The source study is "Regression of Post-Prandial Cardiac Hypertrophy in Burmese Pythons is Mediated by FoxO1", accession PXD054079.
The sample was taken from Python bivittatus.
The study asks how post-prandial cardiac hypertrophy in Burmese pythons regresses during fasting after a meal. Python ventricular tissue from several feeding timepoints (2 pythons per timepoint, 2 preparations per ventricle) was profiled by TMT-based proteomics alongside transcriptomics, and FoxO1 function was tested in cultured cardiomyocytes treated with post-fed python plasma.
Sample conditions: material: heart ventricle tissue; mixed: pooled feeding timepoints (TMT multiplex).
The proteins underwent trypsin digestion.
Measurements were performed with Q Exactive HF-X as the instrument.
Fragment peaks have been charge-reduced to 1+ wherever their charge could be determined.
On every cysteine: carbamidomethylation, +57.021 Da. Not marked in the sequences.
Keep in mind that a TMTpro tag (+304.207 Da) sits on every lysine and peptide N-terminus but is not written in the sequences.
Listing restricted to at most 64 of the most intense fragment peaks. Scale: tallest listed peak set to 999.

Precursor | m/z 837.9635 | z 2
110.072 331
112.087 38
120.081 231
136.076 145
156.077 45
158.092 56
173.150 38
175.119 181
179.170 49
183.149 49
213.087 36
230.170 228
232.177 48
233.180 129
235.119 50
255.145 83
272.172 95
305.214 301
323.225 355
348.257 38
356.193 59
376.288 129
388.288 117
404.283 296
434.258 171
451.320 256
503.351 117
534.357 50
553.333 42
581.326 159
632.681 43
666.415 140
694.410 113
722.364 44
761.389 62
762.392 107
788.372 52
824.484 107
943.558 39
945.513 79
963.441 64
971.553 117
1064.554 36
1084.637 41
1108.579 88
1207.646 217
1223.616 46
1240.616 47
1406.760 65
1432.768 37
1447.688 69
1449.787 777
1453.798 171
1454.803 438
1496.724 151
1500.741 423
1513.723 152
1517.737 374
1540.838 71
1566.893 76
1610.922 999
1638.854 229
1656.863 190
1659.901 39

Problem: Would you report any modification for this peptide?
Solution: Yes. Modification list: oxidation on M8.

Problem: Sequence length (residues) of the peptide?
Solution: 12 amino acid residues.

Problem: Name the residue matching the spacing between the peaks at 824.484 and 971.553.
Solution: With a residue mass of 147.068, phenylalanine (F) matches the gap of 147.069.

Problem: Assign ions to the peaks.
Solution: 112.087 is R-NH3 immonium | 120.081 is F immonium | 136.076 is Y immonium | 158.092 is y1-NH3 | 175.119 is y1 | 255.145 is y2-NH3 | 272.172 is y2 | 305.214 is tag ion | 356.193 is y3-NH3 | 376.288 is a1 | 404.283 is b1 | 503.351 is b2 | 666.415 is b3 | 824.484 is b5 | 943.558 is a6 | 945.513 is y9-CH4SO | 971.553 is b6 | 1084.637 is b7 | 1108.579 is y10-CH4SO | 1207.646 is y11-CH4SO

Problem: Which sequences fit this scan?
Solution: VVYSAFLM(+15.99)ATPR, probability 99%